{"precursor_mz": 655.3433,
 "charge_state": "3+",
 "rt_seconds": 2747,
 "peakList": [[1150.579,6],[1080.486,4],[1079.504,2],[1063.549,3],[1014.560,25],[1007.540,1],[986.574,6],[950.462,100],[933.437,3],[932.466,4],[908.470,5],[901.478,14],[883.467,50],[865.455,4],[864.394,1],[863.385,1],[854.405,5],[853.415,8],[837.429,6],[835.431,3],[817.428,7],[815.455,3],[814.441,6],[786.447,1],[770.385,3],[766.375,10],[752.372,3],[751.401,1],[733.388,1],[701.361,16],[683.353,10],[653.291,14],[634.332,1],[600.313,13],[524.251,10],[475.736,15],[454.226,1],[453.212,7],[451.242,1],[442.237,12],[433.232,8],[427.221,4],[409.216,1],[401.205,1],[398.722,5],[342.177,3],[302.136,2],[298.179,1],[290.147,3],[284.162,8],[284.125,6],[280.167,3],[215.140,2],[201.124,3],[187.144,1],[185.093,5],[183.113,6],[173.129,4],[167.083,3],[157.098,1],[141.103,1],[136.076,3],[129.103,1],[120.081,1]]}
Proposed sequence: RSPSTATLSLPSLEAYRD, probability 0.99
Modifications: none; Mass error: +3.6 ppm; Explained intensity: 82%; Protein match: Nuclear factor of activated T-cells, cytoplasmic 1 (NFATC1, O95644); Position in protein: 150-167; Protein's organism: Homo sapiens; Precursor neutral mass: 1963.008 Da; Residues the ladder does not order: R1-A6, R17-D18
Ions assigned:
* 950.46 = y8
* 883.47 = b9-H2O
* 1014.56 = b10
* 701.36 = b7
* 475.74 = y8(2+)
* 653.29 = y5
* 901.48 = b9
* 600.31 = b6
* 442.24 = b9-H2O(2+)
* 683.35 = b7-H2O
* 524.25 = y4
* 766.38 = y6
* 853.42 = y7
* 453.21 = y3
* 814.44 = b8
* 986.57 = a10
* 183.11 = LS-H2O internal
* 1150.58 = y10
* 185.09 = SP internal
* 398.72 = b8-H2O(2+)
* 173.13 = LS-CO internal
* 427.22 = PSLE internal
* 290.15 = y2
* 280.17 = SLP-H2O internal
* 136.08 = imm Y
* 1063.55 = y9
* 933.44 = y8-NH3
* 167.08 = SP-H2O internal
* 201.12 = LS internal
* 342.18 = b7-H2O(2+)
* 215.14 = TL internal
* 401.21 = SLEA internal
* 157.10 = SP-CO internal
* 187.14 = TL-CO internal
* 451.24 = b9(2+)
* 298.18 = SLP internal
* 786.45 = a8

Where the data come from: Sample species: Homo sapiens. Dissociation method: HCD.